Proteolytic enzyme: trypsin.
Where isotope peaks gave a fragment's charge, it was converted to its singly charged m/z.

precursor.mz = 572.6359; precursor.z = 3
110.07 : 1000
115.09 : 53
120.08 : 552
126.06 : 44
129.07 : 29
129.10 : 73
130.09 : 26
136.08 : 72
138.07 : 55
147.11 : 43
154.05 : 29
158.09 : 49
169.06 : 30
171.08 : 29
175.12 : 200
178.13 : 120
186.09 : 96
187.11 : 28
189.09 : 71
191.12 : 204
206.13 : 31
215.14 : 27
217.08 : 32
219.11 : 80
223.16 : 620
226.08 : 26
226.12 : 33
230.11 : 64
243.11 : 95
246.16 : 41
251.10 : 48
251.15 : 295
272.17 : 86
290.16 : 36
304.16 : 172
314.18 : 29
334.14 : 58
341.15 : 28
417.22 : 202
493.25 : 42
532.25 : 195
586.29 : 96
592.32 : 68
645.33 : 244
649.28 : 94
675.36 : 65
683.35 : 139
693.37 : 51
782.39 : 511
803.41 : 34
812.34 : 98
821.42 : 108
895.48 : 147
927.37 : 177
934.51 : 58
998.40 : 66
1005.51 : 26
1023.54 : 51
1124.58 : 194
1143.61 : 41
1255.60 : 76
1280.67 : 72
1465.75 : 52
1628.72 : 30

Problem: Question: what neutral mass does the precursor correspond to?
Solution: The m/z less the proton mass (1.00728), all multiplied by 3, is 1714.886 Da.

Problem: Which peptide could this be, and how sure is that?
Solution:
- HIGQGVTQIHIDNAGR	99%

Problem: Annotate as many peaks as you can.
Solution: {"110.07": "H immonium", "129.07": "int. AG", "158.09": "y1-NH3", "175.12": "y1", "186.09": "int. GQ", "223.16": "a2", "230.11": "int. TQ", "243.11": "int. GQG", "251.15": "b2", "290.16": "b3-H2O", "417.22": "y4", "493.25": "b5", "532.25": "y5", "592.32": "b6", "645.33": "y6", "675.36": "b7-H2O", "693.37": "b7", "782.39": "y7", "803.41": "b8-H2O", "821.42": "b8", "895.48": "y8", "934.51": "b9", "1023.54": "y9", "1124.58": "y10", "1280.67": "y12", "1465.75": "y14"}

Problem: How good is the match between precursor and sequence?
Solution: Referenced to the computed m/z of 572.6360, the error is -0.3 ppm.

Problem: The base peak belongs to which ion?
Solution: Ion: H immonium. m/z: 110.07. Corresponds to the immonium ion of histidine.

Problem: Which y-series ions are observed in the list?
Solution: y1, y4, y5, y6, y7, y8, y9, y10, y12 and y14.